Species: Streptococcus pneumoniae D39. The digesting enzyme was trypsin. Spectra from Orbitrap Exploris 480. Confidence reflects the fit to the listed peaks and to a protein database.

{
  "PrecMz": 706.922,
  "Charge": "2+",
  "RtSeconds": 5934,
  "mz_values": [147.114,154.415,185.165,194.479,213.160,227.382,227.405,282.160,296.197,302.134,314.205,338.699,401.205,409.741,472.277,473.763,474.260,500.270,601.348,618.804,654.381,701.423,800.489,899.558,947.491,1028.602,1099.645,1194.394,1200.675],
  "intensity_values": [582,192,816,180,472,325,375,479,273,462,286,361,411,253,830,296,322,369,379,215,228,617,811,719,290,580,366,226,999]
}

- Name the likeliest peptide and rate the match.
  VITAEVVTKPEVK (very strong)

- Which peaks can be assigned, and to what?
  147.114 (y1), 472.277 (y4), 701.423 (y6), 800.489 (y7), 899.558 (y8), 1028.602 (y9), 1099.645 (y10), 1200.675 (y11), 213.160 (b2), 314.205 (b3), 296.197 (b3-H2O), 185.165 (a2), 302.134 (internal TAE), 401.205 (internal TAEV)